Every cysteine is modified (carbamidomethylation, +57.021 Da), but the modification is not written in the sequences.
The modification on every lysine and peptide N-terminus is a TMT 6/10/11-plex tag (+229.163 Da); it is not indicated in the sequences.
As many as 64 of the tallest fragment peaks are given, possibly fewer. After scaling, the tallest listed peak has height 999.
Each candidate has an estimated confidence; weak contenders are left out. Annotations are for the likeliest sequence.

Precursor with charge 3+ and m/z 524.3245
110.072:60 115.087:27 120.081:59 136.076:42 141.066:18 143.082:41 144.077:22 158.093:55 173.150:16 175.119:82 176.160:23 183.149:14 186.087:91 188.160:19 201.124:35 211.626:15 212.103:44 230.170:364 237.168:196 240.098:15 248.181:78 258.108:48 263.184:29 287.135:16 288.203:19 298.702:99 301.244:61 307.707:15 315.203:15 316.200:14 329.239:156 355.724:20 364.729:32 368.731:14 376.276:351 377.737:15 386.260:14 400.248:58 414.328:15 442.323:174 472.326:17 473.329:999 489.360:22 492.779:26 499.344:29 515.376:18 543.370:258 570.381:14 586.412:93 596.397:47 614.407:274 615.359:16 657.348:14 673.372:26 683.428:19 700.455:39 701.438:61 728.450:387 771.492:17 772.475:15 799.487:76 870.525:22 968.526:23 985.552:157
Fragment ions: 376.276 y_1, 473.329 y_2, 237.168 y_2²⁺, 586.412 y_3, 701.438 y_4, 772.475 y_5, 329.239 b_1, 442.323 b_2, 543.370 b_3, 614.407 b_4, 728.450 b_5, 799.487 b_6, 870.525 b_7, 985.552 b_8, 683.428 y_4-H2O, 377.737 y_5-H2O²⁺, 596.397 b_4-H2O, 968.526 b_8-NH3, 301.244 a_1, 414.328 a_2, 515.376 a_3, 700.455 a_5, 771.492 a_6, 115.087 int AA-CO, 143.082 int AA, 158.093 int AN-CO, 186.087 int AN, 258.108 int AAD, 287.135 int TAN, 230.170 cleaved tag
Peptide call: VLTANAADLPK 99%
Modified residues: only the fixed ones
Backbone bonds with an ion: 10 of 10

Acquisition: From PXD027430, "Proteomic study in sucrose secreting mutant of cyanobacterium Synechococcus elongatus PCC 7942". The biological source of the sample is Synechococcus elongatus PCC 7942 = FACHB-805. Proteomic analysis of a Synechococcus elongatus PCC 7942 strain engineered for inducible sucrose secretion, to see how sucrose export changes the proteome. Samples were TMT-labelled and pooled, so the single run holds several conditions mixed together. Protein pellets digested with trypsin in ammonium bicarbonate/trifluoroethanol after TCEP/iodoacetamide; C18 StageTip cleanup; TMT labelling, pooled, SepPak cleanup; nanoLC C18 125 min gradient; Q Exactive HF-X, top-10 HCD. Cleaved with trypsin.